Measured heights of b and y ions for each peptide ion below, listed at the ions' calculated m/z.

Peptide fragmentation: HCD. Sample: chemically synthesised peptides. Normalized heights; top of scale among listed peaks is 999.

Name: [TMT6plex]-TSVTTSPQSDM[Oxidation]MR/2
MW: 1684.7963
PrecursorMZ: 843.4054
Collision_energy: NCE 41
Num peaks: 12
175.119 999 y1
306.159 338 y2
331.218 705 b1
418.250 955 b2
453.195 132 y3
517.318 691 b3
618.366 676 b4
719.414 573 b5
806.446 808 b6
1031.557 73 b8
1118.589 73 b9
1233.616 220 b10

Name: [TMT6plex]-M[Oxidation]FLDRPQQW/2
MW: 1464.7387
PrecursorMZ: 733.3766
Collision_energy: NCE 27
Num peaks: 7
377.206 333 b1
558.267 333 y4
631.332 333 b8++
714.368 999 y5
752.385 500 b4
942.479 166 y7
1089.548 500 y8

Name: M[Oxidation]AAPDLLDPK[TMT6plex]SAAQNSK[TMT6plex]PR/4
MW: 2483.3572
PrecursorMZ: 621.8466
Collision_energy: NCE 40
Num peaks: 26
175.119 140 y1
219.080 509 b2
272.172 70 y2
290.117 230 b3
358.734 30 y4++
479.785 10 y6++
515.304 20 y7++
515.647 10 y10+++
547.998 999 y11+++
586.341 100 y12+++
594.338 40 y9++
624.035 60 y13+++
661.730 120 y14+++
700.072 50 y15+++
716.462 40 y4
732.423 190 y16+++
772.967 30 y10++
821.494 440 y11++
830.505 30 y5
879.007 70 y12++
935.549 40 y13++
958.563 30 y6
1029.600 60 y7
1049.605 30 y15++
1100.637 30 y8
1187.669 50 y9

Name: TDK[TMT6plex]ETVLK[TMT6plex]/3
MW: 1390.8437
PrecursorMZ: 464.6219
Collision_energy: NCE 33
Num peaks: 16
217.082 100 b2
245.184 10 y2++
287.674 100 b3++
352.195 50 b4++
376.276 529 y1
402.719 40 b5++
452.253 20 b6++
489.360 999 y2
574.340 180 b3
588.428 350 y3
645.905 30 y7++
689.476 110 y4
703.382 140 b4
804.430 70 b5
818.518 10 y5
903.498 20 b6

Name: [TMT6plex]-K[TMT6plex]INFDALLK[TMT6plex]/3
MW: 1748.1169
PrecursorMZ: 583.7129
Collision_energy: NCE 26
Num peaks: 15
294.218 50 b1++
350.760 90 b2++
376.276 170 y1
407.781 110 b3++
481.315 120 b4++
489.360 230 y2
538.829 999 b5++
574.347 410 b6++
602.444 130 y3
630.889 430 b7++
673.481 480 y4
687.431 220 b8++
788.508 120 y5
935.576 60 y6
1049.619 20 y7

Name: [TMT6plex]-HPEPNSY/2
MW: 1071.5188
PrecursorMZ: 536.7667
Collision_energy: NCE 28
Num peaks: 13
182.081 50 y1
269.113 120 y2
345.692 80 b4++
367.229 440 b1
383.156 20 y3
402.714 330 b5++
446.230 300 b6++
464.282 20 b2
480.209 490 y4
593.324 999 b3
706.304 60 y6
804.420 80 b5
891.452 20 b6

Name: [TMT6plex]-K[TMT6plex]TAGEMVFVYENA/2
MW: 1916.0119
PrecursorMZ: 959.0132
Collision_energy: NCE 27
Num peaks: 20
204.098 90 y2
333.140 30 y3
496.204 70 y4
538.812 120 b6++
587.428 30 b1
588.347 400 b7++
595.272 20 y5
661.881 919 b8++
711.415 999 b9++
742.341 20 y6
759.513 10 b3
792.947 350 b10++
857.468 410 b11++
914.489 170 b12++
945.577 40 b5
1076.617 50 b6
1175.686 110 b7
1322.754 100 b8
1421.823 100 b9
1584.886 20 b10

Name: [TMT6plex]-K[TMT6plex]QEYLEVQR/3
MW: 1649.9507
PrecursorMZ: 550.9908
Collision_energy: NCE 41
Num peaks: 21
175.119 789 y1
294.218 130 b1++
303.178 90 y2
358.247 150 b2++
402.246 360 y3
422.768 739 b3++
504.300 809 b4++
531.289 150 y4
560.842 599 b5++
587.428 50 b1
625.363 999 b6++
644.373 170 y5
674.897 110 b7++
738.927 140 b8++
807.436 250 y6
844.529 40 b3
936.479 110 y7
1007.593 40 b4
1064.537 170 y8
1120.677 20 b5
1249.719 40 b6

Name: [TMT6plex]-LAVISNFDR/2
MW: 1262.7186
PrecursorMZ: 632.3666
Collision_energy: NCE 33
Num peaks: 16
175.119 999 y1
290.146 30 y2
343.254 470 b1
414.291 390 b2
437.214 20 y3
513.360 579 b3
551.257 20 y4
626.444 400 b4
638.289 110 y5
713.476 180 b5
751.373 240 y6
827.519 220 b6
850.442 230 y7
921.479 629 y8
974.587 70 b7
1089.614 539 b8

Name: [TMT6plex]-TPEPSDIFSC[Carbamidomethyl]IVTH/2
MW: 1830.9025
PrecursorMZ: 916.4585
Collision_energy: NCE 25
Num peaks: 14
156.077 959 y1
257.124 999 y2
331.218 679 b1
356.193 340 y3
557.313 270 b3
716.340 120 y6
856.425 370 b6
969.509 240 b7
976.492 120 y8
1116.578 90 b8
1203.609 90 b9
1363.640 100 b10
1501.699 110 y13
1575.793 120 b12

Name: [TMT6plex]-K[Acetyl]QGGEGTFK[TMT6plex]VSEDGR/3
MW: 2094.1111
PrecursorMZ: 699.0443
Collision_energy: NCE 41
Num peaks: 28
175.119 120 y1
232.140 999 y2
264.671 20 b2++
293.182 20 b3++
321.692 10 b4++
347.167 100 y3
400.276 250 b1
476.210 20 y4
528.334 100 b2
563.242 80 y5
583.822 10 y8++
585.356 50 b3
642.377 60 b4
662.310 50 y6
662.857 30 y10++
717.411 50 b9++
766.945 10 b10++
771.420 70 b5
784.399 30 y13++
810.461 10 b11++
828.441 40 b6
848.429 20 y14++
874.983 10 b12++
929.489 30 b7
932.496 50 b13++
961.007 30 b14++
1076.557 30 b8
1166.637 10 y8

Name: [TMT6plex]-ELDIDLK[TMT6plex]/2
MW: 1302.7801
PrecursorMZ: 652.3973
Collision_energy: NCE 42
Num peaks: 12
359.213 659 b1
376.276 410 y1
472.297 300 b2
489.360 809 y2
587.324 999 b3
604.387 230 y3
700.408 120 b4
717.471 250 y4
815.435 709 b5
832.498 100 y5
928.519 100 b6
945.582 100 y6

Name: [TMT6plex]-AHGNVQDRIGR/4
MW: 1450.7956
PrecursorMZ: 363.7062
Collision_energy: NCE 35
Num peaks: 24
175.119 210 y1
219.637 999 b2++
232.140 230 y2
248.147 190 b3++
251.166 539 y4++
301.207 789 b1
305.169 350 b4++
308.680 130 y5++
345.224 210 y3
354.703 80 b5++
369.867 20 b8+++
372.709 280 y6++
384.539 140 y10+++
418.732 30 b6++
422.243 370 y7++
438.266 100 b2
476.246 40 b7++
479.265 280 y8++
495.288 70 b3
501.326 20 y4
507.776 719 y9++
576.305 30 y10++
609.331 70 b4
836.458 20 b6

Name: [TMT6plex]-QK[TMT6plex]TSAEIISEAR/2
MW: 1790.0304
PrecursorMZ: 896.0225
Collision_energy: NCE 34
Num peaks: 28
175.119 559 y1
246.156 999 y2
358.229 250 b1
375.199 40 y3
462.231 160 y4
552.327 669 b6++
575.315 90 y5
608.869 679 b7++
665.411 450 b8++
688.399 360 y6
708.927 250 b9++
715.487 200 b2
717.412 200 y11++
773.448 320 b10++
808.967 290 b11++
816.534 80 b3
888.479 70 y8
903.566 70 b4
974.604 70 b5
975.511 140 y9
1076.558 170 y10
1103.646 340 b6
1216.730 170 b7
1329.814 140 b8
1416.846 50 b9
1433.816 100 y11
1545.889 150 b10
1616.926 110 b11